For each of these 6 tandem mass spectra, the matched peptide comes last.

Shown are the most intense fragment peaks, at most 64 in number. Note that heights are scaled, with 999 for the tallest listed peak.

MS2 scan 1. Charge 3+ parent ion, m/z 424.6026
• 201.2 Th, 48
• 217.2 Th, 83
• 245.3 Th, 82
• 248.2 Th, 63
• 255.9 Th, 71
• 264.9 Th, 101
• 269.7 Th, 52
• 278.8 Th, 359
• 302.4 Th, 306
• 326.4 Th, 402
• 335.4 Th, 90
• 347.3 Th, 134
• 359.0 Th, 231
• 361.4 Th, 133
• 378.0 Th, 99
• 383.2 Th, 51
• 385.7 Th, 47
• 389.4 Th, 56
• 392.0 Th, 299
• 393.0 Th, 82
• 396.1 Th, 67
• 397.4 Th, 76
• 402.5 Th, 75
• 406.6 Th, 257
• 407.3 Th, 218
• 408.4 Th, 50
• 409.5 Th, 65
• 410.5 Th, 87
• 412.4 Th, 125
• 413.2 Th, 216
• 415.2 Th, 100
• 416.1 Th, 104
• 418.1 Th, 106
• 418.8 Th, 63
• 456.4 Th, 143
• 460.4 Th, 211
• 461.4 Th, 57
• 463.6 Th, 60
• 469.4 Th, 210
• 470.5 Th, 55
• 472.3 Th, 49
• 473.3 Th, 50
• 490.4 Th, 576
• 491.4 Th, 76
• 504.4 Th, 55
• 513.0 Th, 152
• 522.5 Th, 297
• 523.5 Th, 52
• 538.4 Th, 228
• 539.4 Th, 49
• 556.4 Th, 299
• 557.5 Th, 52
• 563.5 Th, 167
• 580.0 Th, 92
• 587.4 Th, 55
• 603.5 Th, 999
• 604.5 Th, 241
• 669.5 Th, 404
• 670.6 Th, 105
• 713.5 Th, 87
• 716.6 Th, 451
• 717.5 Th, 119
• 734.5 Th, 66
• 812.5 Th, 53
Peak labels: 248.2 y2; 361.4 y3; 490.4 y4; 603.5 y5; 302.4 y5++; 716.6 y6; 359.0 y6++; 402.5 y7++; 469.4 b4; 556.4 b5; 278.8 b5++; 669.5 b6; 335.4 b6++; 392.0 b7++; 456.4 b8++; 513.0 b9++; 472.3 y4-H2O; 538.4 b5-H2O; 326.4 b6-H2O++; 563.5 b10++ or y10-H2O++; 470.5 b4 isotope; 491.4 y4 isotope; 557.5 b5 isotope; 604.5 y5 isotope; 670.6 b6 isotope; 717.5 y6 isotope
Likeliest peptide: KINLSLLELTK
Probability correct: 0.99
Formula: C58H106N14O17; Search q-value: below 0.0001; Stretches of unproven order: K1-L4, T10-K11

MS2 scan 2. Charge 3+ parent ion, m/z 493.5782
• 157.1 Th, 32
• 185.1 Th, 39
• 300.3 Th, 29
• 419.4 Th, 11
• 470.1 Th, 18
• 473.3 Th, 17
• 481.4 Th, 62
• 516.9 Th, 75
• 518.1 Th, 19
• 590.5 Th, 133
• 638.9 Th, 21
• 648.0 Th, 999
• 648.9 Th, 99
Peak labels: 481.4 y8++; 516.9 y9++; 590.5 y10++; 648.0 y11++; 185.1 b2; 300.3 b3; 638.9 y11-H2O++
Likeliest peptide: AIDFASEQENAKR
Probability correct: 0.90
Formula: C62H99N19O23; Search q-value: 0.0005; Stretches of unproven order: A1-I2, S6-R13

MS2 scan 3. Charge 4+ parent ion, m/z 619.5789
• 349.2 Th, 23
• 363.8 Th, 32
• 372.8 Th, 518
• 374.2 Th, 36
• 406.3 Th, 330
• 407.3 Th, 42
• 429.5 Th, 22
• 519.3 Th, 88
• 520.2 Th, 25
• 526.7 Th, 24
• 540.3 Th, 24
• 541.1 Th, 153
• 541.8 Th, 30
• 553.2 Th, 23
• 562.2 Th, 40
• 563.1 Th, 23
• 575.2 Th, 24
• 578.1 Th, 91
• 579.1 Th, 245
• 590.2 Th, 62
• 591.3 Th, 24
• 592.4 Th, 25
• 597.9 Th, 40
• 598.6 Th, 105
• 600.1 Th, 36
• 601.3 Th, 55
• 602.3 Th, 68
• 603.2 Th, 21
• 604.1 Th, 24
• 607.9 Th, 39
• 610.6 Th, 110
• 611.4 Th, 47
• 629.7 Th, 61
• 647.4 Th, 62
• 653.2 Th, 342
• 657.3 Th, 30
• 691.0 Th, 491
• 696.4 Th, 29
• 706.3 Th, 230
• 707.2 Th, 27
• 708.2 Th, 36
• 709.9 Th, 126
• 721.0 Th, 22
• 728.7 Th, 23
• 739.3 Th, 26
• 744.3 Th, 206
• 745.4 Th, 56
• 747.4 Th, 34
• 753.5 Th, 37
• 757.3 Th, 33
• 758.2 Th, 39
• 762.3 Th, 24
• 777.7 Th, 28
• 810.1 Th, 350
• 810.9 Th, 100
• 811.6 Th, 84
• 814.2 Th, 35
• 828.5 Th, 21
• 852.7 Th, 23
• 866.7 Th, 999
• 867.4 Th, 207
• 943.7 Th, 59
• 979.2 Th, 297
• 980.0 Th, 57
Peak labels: 349.2 y3; 406.3 y4; 519.3 y5; 744.3 y8; 372.8 y8++; 810.1 b15++; 866.7 b16++; 578.1 b16+++; 610.6 b17+++; 979.2 b19++; 653.2 b19+++; 691.0 b20+++; 709.9 b21+++; 407.3 y4 isotope; 520.2 y5 isotope; 745.4 y8 isotope
Likeliest peptide: LHFETTGDGPHTVLLLPGALGSSR
Probability correct: 0.90
Formula: C110H175N31O34; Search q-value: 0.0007; Protein match: Valacyclovir hydrolase (CGI_10026309, K1PJE1); Organism: Magallana gigas; Stretches of unproven order: L1-L15, G18-A19, S22-R24

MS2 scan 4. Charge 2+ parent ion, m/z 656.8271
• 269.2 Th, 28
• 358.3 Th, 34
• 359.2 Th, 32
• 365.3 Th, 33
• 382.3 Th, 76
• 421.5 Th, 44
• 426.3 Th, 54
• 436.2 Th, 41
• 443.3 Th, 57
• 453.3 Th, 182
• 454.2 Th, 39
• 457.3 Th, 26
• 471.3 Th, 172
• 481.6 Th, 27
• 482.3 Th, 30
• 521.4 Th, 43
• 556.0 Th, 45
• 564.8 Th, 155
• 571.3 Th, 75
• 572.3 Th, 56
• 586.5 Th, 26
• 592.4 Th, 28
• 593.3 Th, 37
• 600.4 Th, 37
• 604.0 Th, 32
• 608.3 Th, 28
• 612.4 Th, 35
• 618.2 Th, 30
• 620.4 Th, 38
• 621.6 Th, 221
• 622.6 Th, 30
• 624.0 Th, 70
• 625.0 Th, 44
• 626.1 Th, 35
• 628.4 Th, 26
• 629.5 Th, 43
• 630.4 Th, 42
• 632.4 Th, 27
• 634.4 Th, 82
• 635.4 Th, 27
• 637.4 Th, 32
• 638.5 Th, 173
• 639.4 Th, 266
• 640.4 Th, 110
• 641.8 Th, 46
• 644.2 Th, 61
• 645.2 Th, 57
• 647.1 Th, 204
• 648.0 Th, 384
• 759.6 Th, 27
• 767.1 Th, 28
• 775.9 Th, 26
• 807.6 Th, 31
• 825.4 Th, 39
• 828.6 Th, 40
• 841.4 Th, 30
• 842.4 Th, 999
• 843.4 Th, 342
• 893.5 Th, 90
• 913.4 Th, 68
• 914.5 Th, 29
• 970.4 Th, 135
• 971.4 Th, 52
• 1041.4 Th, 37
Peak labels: 571.3 y5; 842.4 y8; 913.4 y9; 970.4 y10; 564.8 y12++; 471.3 b6; 825.4 y8-NH3; 382.3 b5-H2O; 453.3 b6-H2O; 637.4 b8-H2O; 443.3 a6; 648.0 precursor-H2O++; 843.4 y8 isotope; 914.5 y9 isotope; 971.4 y10 isotope
Likeliest peptide: IASAGAPSSPDSPR
Probability correct: 0.99
Formula: C54H89N17O21; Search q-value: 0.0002; Protein match: SH2 domain-containing protein (A0A8W8NCX0); Organism: Magallana gigas; Stretches of unproven order: I1-A2, S3-A4, P7-S9, P10-R14

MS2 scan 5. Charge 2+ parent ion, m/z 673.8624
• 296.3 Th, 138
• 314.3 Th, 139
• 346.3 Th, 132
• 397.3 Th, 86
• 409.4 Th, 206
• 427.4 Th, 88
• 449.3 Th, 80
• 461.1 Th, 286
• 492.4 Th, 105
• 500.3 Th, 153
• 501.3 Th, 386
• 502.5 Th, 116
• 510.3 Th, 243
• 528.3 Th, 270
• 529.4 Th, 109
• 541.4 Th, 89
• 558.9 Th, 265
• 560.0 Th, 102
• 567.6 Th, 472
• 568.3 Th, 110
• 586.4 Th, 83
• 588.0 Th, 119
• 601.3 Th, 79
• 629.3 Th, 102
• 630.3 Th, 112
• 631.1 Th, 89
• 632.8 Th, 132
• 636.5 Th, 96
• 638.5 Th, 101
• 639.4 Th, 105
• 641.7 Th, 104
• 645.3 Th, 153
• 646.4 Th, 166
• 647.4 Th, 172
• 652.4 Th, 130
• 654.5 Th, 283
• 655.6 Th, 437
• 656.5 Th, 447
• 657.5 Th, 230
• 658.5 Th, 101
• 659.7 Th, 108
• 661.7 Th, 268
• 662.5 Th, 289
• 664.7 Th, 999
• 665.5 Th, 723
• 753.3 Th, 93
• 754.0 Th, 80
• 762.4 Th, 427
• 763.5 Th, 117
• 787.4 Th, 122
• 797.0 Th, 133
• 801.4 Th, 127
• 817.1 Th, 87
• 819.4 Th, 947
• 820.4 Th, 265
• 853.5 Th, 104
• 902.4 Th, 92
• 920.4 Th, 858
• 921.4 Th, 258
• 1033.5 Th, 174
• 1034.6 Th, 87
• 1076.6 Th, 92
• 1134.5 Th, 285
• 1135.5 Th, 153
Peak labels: 449.3 y4; 762.4 y7; 819.4 y8; 920.4 y9; 1033.5 y10; 1134.5 y11; 567.6 y11++; 314.3 b3; 427.4 b4; 528.3 b5; 801.4 y8-H2O; 902.4 y9-H2O; 296.3 b3-H2O; 409.4 b4-H2O; 510.3 b5-H2O; 500.3 a5; 664.7 precursor-H2O++; 529.4 b5 isotope; 763.5 y7 isotope; 820.4 y8 isotope; 921.4 y9 isotope; 1034.6 y10 isotope; 1135.5 y11 isotope
Likeliest peptide: VITITGSPENTSK
Probability correct: 0.99
Formula: C57H99N15O22; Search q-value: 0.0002; Stretches of unproven order: V1-I2, S7-E9, N10-K13

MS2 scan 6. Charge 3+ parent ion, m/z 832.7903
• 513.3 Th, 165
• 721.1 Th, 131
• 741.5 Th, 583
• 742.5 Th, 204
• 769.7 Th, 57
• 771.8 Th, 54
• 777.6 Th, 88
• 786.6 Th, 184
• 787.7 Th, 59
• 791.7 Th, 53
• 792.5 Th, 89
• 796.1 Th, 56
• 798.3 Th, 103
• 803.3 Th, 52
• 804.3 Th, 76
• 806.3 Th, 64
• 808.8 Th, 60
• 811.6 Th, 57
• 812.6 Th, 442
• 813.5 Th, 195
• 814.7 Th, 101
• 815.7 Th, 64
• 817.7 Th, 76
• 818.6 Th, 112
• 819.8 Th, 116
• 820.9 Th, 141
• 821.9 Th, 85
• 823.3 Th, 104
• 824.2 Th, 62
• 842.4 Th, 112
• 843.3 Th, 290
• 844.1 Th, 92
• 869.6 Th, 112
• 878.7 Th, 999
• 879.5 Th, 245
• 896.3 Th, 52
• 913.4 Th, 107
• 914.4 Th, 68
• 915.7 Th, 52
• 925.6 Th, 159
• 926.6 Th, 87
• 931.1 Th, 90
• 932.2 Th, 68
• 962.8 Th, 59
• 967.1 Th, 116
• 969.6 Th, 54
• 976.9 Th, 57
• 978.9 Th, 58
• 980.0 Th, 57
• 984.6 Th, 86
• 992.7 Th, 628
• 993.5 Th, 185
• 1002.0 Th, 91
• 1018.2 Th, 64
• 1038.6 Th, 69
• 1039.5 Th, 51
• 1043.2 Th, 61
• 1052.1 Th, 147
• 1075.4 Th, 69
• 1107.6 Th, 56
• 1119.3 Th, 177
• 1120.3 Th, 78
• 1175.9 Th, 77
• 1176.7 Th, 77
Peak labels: 513.3 y5; 741.5 y7; 812.6 y8; 1038.6 y10; 843.3 b15++; 878.7 b16++; 992.7 b18++; 1119.3 b21++; 1175.9 b22++; 869.6 b16-H2O++; 777.6 b14-H2O++ or y15-H2O++; 786.6 y15++ or b14++; 925.6 y9 or b8; 742.5 y7 isotope; 813.5 y8 isotope; 1039.5 y10 isotope
Likeliest peptide: LMPVKQEVDMSSLILAPMPGVLK
Probability correct: 0.90
Formula: C112H194N26O31S3; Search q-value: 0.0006; Stretches of unproven order: L1-L13, P17-M18, P19-V21

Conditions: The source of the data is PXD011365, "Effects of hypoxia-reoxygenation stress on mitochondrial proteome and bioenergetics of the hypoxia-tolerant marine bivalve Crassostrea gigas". Sample: Magallana gigas. Sample conditions: material: gill mitochondria; extract: phosphoprotein-enriched mitochondrial proteins. Protease used: trypsin. Fragment m/z values are accurate only to about 0.5.